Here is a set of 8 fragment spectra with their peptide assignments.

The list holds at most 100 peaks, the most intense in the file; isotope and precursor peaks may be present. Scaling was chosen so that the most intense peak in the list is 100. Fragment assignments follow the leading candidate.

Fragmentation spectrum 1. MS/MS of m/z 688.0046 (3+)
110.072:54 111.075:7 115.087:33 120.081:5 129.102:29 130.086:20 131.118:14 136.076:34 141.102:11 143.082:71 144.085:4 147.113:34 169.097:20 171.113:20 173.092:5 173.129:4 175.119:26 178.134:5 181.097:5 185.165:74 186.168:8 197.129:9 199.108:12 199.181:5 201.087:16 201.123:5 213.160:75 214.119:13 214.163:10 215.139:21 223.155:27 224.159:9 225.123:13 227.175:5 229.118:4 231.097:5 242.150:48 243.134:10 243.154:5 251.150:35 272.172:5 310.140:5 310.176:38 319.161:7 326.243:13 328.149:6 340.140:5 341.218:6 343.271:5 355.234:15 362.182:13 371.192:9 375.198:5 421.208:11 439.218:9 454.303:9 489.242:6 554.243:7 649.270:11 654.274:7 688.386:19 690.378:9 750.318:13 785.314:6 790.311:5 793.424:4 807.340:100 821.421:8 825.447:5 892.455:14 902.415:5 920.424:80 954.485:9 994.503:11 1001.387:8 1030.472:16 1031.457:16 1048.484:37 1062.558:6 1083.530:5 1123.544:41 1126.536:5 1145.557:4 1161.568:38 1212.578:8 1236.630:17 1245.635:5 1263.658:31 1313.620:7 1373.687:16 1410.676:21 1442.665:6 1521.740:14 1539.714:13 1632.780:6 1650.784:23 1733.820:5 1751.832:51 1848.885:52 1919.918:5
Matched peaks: 147.113 y1 +K, 310.176 y2 +Y, 439.218 y3 +E, 554.243 y4 +D, 1263.658 y10, 1521.740 y12 +EE, 1650.784 y13 +E, 1751.832 y14 +T, 1848.885 y15 +P, 1919.918 y16 +A, 143.082 b2 +AA, 214.119 b3 +A, 129.102 y1-H2O, 130.086 y1-NH3, 421.208 y3-H2O, 1245.635 y10-H2O, 1632.780 y13-H2O, 1733.820 y14-H2O, 115.087 a2, 310.140 int PTE-H2O, 328.149 int PTE, 136.076 imm(Y), 144.085 b2 isotope
Candidates:
1. AAAPTEEEPRELTLDEYK (secure, 99%)
Matched intensity: 29%
Organism: Spodoptera frugiperda
Precursor neutral mass: 2060.992 Da
Stretches of unproven order: P9-L14

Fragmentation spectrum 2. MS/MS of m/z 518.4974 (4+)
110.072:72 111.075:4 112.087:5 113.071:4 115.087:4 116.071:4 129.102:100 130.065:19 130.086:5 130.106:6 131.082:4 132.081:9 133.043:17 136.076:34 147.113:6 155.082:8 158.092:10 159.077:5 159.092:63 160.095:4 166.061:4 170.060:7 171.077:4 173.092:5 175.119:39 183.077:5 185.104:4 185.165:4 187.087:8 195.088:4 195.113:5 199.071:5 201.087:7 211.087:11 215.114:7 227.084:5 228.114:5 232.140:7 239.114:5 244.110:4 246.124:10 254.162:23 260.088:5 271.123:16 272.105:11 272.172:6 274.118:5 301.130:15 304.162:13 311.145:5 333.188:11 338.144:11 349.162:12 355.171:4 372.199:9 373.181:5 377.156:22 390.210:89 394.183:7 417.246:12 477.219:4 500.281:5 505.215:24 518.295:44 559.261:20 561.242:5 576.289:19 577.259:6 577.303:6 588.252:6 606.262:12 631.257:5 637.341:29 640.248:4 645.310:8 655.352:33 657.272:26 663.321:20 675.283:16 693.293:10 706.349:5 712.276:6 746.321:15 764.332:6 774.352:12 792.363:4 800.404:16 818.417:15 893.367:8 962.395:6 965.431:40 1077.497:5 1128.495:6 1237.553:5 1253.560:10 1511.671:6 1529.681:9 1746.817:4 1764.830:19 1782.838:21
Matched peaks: 175.119 y1 +R, 304.162 y2 +E, 417.246 y3 +L, 655.352 y5 +HT, 818.417 y6 +Y, 1077.497 y9 +SGD, 1529.681 y13, 1782.838 y15 +PR, 1253.560 b11, 158.092 y1-NH3, 500.281 y4-H2O, 637.341 y5-H2O, 800.404 y6-H2O, 1511.671 y13-H2O, 1764.830 y15-H2O, 271.123 b2-H2O, 272.105 b2-NH3, 133.043 a1, 260.088 int SGD, 706.349 int PRPPEE, 110.072 imm(H), 112.087 imm(R-NH3), 136.076 imm(Y), 111.075 imm(H) isotope
Candidates:
1. C(+57.02)KPRPPEESGDYHTLER (secure, 98%)
Matched intensity: 31%
Precursor neutral mass: 2069.960 Da
Stretches of unproven order: C1-K2, P3-R4, P5-E8, S9-D11, H13-T14

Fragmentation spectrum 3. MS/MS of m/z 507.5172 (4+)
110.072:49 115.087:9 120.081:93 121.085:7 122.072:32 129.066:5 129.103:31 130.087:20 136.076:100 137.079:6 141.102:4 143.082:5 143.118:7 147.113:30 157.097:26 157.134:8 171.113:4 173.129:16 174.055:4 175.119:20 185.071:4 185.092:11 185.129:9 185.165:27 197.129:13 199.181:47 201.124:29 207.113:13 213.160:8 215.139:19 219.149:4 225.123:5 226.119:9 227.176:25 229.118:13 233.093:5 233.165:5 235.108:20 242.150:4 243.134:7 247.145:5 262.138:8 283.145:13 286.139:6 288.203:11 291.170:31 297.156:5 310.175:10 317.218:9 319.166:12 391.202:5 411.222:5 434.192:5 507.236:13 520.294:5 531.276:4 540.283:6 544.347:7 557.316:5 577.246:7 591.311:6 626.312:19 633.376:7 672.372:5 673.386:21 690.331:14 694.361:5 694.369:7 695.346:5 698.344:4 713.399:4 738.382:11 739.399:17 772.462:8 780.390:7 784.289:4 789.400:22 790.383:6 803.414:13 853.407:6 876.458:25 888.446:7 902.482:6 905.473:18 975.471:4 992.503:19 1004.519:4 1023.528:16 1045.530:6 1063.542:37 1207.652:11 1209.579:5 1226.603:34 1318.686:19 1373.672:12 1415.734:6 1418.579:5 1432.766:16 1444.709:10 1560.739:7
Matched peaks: 175.119 y1 +R, 557.316 y4 +ERP, 694.369 y5 +H, 905.473 y7 +PN, 992.503 y8 +S, 1063.542 y9 +A, 1226.603 y10 +Y, 1373.672 y11 +F, 1444.709 y12 +A, 227.176 b2 +LL, 888.446 y7-NH3, 975.471 y8-NH3, 1045.530 y9-H2O, 1209.579 y10-NH3, 199.181 a2, 242.150 int AAV, 286.139 int AVD, 110.072 imm(H), 120.081 imm(F), 136.076 imm(Y), 121.085 imm(F) isotope, 137.079 imm(Y) isotope
Candidates:
1. LLAAVDAFYASPNHERPR (secure, 99%)
Matched intensity: 38%
Precursor neutral mass: 2026.040 Da
Stretches of unproven order: A3-D6, P12-N13, E15-P17

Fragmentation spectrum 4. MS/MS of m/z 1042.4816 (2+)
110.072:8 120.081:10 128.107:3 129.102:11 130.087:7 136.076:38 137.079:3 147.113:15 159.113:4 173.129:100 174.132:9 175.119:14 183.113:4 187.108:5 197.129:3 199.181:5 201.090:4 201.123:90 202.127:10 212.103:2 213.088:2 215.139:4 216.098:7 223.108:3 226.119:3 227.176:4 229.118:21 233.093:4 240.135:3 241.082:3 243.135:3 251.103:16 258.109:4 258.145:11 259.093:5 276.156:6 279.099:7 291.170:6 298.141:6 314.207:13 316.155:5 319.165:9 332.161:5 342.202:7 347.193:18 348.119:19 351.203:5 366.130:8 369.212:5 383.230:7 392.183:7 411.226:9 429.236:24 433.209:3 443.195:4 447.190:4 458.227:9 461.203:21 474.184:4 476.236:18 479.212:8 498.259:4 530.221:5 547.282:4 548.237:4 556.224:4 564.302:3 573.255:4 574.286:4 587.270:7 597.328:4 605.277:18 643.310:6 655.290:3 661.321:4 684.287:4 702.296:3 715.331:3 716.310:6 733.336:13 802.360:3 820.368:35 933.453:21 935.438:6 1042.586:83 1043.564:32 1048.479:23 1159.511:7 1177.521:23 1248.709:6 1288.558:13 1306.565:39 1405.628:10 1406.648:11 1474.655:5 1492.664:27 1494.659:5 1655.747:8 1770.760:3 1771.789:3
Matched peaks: 147.113 y1 +K, 276.156 y2 +E, 347.193 y3 +A, 476.236 y4 +E, 605.277 y5 +E, 733.336 y6 +Q, 820.368 y7 +S, 933.453 y8 +L, 1048.479 y9 +D, 1177.521 y10 +E, 1306.565 y11 +E, 1405.628 y12 +V, 1492.664 y13 +S, 1770.760 y15 +DY, 201.123 b2 +SI, 314.207 b3 +L, 429.236 b4 +D, 129.102 y1-H2O, 130.087 y1-NH3, 258.145 y2-H2O, 458.227 y4-H2O, 587.270 y5-H2O, 715.331 y6-H2O, 716.310 y6-NH3, 802.360 y7-H2O, 1159.511 y10-H2O, 1288.558 y11-H2O, 1474.655 y13-H2O, 183.113 b2-H2O, 411.226 b4-H2O, 574.286 b5-H2O, 661.321 b6-H2O, 173.129 a2, 159.113 int SV-CO, 187.108 int SV, 199.181 int IL-CO, 216.098 int SQ, 223.108 int YS-CO, 227.176 int IL, 229.118 int LD, 233.093 int YS-H2O, 241.082 int EE-H2O, 251.103 int YS, 258.109 int QE, 259.093 int EE, 279.099 int DY, 342.202 int ILD, 348.119 int DYS-H2O, 366.130 int DYS, 392.183 int LDY, 474.184 int SQEE, 479.212 int LDYS, 136.076 imm(Y), 137.079 imm(Y) isotope, 174.132 a2 isotope, 202.127 b2 isotope
Candidates:
1. SILDYSVEEDLSQEEAEK (secure, 99%)
Matched intensity: 70%
Precursor neutral mass: 2082.949 Da
Stretches of unproven order: S1-I2

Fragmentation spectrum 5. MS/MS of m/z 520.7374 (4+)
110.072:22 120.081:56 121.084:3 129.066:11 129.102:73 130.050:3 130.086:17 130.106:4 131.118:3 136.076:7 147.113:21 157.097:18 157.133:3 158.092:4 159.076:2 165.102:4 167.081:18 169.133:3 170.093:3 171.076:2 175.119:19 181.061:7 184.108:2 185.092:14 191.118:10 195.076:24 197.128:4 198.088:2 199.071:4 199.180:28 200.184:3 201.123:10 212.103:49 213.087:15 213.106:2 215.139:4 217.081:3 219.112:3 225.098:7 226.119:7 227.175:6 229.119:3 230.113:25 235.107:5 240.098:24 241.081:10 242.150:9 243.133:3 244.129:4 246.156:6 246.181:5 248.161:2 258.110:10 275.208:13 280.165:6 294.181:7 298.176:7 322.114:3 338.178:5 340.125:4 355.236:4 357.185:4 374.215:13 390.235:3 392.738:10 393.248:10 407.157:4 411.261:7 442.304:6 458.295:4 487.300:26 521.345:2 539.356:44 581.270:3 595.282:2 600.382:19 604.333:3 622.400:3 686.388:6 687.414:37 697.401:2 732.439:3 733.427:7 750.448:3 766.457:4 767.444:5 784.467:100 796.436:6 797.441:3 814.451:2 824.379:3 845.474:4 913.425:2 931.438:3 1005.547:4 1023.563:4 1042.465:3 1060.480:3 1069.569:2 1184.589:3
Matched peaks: 147.113 y1 +K, 275.208 y2 +K, 390.235 y3 +D, 604.333 y5 +DV, 845.474 y7 +LQ, 1069.569 y9 +SH, 1184.589 y10 +D, 157.097 b2 +GV, 130.086 y1-NH3, 129.102 a2, 322.114 int DSH-H2O, 340.125 int DSH, 110.072 imm(H), 120.081 imm(F), 121.084 imm(F) isotope, 130.106 a2 isotope
Candidates:
1. GVNM(+15.99)TDDFDSHLQDVDKK (probable, 90%)
Matched intensity: 24%
Precursor neutral mass: 2078.920 Da
Stretches of unproven order: G1-V2, N3-F8, S10-H11, L12-Q13, D14-V15

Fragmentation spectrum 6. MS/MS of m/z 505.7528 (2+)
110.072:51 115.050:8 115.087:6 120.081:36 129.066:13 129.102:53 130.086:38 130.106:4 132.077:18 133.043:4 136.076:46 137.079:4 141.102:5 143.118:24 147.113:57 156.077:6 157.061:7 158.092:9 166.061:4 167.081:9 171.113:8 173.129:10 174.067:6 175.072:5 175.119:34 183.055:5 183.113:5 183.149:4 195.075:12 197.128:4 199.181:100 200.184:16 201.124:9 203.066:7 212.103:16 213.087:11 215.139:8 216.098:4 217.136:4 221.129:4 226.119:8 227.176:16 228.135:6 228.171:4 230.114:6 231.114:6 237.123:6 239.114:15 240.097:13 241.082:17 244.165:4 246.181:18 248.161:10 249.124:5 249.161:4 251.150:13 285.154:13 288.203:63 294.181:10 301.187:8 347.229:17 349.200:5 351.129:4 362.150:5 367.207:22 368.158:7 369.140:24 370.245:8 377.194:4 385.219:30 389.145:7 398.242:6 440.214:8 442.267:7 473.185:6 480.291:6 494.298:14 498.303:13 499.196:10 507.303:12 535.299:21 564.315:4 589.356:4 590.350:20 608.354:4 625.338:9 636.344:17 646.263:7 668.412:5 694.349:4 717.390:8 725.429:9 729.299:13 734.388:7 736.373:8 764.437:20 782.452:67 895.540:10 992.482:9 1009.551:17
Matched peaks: 147.113 y1 +K, 246.181 y2 +V, 347.229 y3 +T, 494.298 y4 +F, 625.338 y5 +M, 129.102 y1-H2O, 130.086 y1-NH3, 228.171 y2-H2O, 736.373 y6-NH3, 240.097 b2-H2O, 241.082 b2-NH3, 368.158 b3-H2O, 369.140 b3-NH3, 499.196 b4-H2O, 646.263 b5-H2O, 230.114 a2, 120.081 imm(F), 130.106 y1-H2O isotope
Candidates:
1. QEQMFTVK (secure, 99%)
Matched intensity: 24%
Precursor neutral mass: 1009.491 Da
Stretches of unproven order: Q1-Q3

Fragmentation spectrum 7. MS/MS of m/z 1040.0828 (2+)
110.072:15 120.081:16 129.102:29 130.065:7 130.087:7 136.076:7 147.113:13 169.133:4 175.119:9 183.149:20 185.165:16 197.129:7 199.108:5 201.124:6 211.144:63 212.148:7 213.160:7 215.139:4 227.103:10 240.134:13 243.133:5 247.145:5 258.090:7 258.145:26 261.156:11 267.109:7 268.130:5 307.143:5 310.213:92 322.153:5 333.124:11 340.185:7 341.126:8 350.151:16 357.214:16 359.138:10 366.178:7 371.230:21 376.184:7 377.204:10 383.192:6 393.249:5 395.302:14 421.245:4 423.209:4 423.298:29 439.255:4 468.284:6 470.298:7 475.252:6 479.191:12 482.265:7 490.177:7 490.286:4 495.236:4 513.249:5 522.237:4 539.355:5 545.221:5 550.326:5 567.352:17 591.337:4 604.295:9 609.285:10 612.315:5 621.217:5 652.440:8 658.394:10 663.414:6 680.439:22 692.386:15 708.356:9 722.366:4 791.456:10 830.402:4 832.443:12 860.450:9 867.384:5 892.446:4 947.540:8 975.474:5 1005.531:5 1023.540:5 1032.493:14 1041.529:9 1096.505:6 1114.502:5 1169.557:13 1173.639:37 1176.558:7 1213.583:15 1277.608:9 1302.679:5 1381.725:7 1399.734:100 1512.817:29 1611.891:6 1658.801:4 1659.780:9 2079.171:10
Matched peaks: 147.113 y1 +K, 377.204 y3 +TE, 490.286 y4 +L, 591.337 y5 +T, 692.386 y6 +T, 791.456 y7 +V, 947.540 y9 +GV, 1173.639 y11 +PE, 1302.679 y12 +E, 1399.734 y13 +P, 1512.817 y14 +L, 1611.891 y15 +V, 258.145 b2 +KE, 468.284 b4 +PL, 567.352 b5 +V, 680.439 b6 +L, 129.102 y1-H2O, 130.087 y1-NH3, 1381.725 y13-H2O, 240.134 b2-H2O, 550.326 b5-NH3, 663.414 b6-NH3, 539.355 a5, 652.440 a6, 2079.171 precursor, 310.213 int PLV, 340.185 int EPL, 357.214 int GVVT, 383.192 int PEGV, 423.298 int PLVL, 439.255 int EPLV, 482.265 int PEGVV, 609.285 int PEPEGV
Candidates:
1. KEPLVLPEPEGVVTTLTEK (secure, 99%)
Matched intensity: 49%
Precursor neutral mass: 2078.151 Da
Stretches of unproven order: K1-E2, P3-L4, P9-E10, G11-V12, T17-E18

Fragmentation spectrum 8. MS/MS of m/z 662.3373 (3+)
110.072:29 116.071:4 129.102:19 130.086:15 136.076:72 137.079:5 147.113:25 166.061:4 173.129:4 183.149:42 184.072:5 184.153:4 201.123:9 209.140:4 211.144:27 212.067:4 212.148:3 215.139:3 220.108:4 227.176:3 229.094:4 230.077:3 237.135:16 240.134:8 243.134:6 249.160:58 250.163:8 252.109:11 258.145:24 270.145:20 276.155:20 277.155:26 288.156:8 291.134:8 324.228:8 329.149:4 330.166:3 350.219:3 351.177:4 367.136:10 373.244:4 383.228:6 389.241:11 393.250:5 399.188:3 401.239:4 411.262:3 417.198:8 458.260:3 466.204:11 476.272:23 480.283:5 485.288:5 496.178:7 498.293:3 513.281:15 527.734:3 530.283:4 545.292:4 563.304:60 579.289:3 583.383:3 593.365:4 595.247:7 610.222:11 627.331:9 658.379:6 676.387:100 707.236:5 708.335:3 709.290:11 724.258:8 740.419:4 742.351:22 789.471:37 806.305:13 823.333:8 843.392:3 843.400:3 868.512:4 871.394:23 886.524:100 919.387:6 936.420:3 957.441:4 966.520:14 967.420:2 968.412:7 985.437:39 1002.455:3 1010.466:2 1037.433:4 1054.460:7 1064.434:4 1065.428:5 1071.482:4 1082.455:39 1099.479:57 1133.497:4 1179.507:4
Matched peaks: 147.113 y1 +K, 276.155 y2 +E, 389.241 y3 +L, 476.272 y4 +S, 563.304 y5 +S, 676.387 y6 +L, 789.471 y7 +L, 886.524 y8 +P, 277.155 b2 +YI, 513.281 b4 +VH, 627.331 b5 +N, 742.351 b6 +D, 871.394 b7 +E, 985.437 b8 +N, 1099.479 b9 +N, 129.102 y1-H2O, 130.086 y1-NH3, 258.145 y2-H2O, 458.260 y4-H2O, 545.292 y5-H2O, 658.379 y6-H2O, 868.512 y8-H2O, 967.420 b8-H2O, 968.412 b8-NH3, 1082.455 b9-NH3, 1179.507 b10-NH3, 249.160 a2, 485.288 a4, 843.400 a7, 957.441 a8, 1071.482 a9, 173.129 int LS-CO, 183.149 int PL-CO, 201.123 int LS, 209.140 int VH-CO, 211.144 int PL, 215.139 int LE-CO, 227.176 int LL, 229.094 int NN, 230.077 int ND, 237.135 int VH, 243.134 int LE, 252.109 int HN, 270.145 int LSS-H2O, 288.156 int LSS, 324.228 int PLL, 330.166 int SLE, 350.219 int IVH, 351.177 int VHN, 367.136 int HND, 401.239 int LLSS, 411.262 int PLLS, 417.198 int SSLE, 466.204 int VHND, 496.178 int HNDE, 498.293 int PLLSS, 110.072 imm(H), 136.076 imm(Y), 137.079 imm(Y) isotope, 184.153 int PL-CO isotope, 212.148 int PL isotope, 250.163 a2 isotope
Candidates:
1. YIVHNDENNPLLSSLEK (secure, 99%)
Matched intensity: 85%
Organism: Spodoptera frugiperda
Precursor neutral mass: 1983.990 Da
Stretches of unproven order: Y1-I2, V3-H4

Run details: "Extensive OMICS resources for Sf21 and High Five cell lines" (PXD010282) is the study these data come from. Species listed for the study: Spodoptera frugiperda and Trichoplusia ni. The enzyme used for digestion was trypsin. These are deconvoluted peaks, so an ion of higher charge, the precursor included, can appear at its 1+ m/z.